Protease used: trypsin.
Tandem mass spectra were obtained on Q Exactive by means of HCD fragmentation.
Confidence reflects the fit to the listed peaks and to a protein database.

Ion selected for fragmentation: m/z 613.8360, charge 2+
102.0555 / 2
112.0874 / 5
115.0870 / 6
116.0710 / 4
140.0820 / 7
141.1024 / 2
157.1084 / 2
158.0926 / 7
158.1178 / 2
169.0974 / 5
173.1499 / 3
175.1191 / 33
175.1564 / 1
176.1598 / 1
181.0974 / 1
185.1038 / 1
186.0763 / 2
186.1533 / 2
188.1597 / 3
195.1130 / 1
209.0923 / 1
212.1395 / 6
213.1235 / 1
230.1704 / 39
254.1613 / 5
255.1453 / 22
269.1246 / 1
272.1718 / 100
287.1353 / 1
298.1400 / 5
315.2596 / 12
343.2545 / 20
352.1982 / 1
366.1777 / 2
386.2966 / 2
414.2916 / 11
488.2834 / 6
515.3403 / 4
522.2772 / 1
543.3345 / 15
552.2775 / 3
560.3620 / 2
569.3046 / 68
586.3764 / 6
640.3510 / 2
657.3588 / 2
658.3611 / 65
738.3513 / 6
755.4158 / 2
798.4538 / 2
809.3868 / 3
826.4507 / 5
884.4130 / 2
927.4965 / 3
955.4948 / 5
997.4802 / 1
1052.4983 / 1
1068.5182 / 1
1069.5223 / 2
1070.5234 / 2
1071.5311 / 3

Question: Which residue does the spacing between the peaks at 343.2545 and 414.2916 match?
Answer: Taking the difference yields 71.0371, in agreement with alanine (A), residue mass 71.0371.

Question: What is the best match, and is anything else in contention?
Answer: (+229.16)-LAEDPAEPR
Reliability: high

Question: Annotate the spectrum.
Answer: 175.1191 (y1); 272.1718 (y2); 569.3046 (y5); 884.4130 (y8); 343.2545 (b1); 414.2916 (b2); 543.3345 (b3); 658.3611 (b4); 755.4158 (b5); 826.4507 (b6); 955.4948 (b7); 157.1084 (y1-H2O); 158.0926 (y1-NH3); 254.1613 (y2-H2O); 255.1453 (y2-NH3); 552.2775 (y5-NH3); 640.3510 (b4-H2O); 315.2596 (a1); 386.2966 (a2); 515.3403 (a3); 798.4538 (a6); 927.4965 (a7); 141.1024 (int. PA-CO); 169.0974 (int. PA); 298.1400 (int. PAE); 102.0555 (imm. E); 112.0874 (imm. R-NH3); 230.1704 (tag ion)

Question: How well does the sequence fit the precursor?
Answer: Calculated m/z: 613.8326; error: +5.6 ppm.

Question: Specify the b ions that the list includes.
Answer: b1, b2, b3, b4, b5, b6 and b7.

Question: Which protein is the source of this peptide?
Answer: ATP-sensitive inward rectifier potassium channel 11 (Kcnj11, Q61743), residues 17 to 25.

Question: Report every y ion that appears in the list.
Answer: y1, y2, y5 and y8.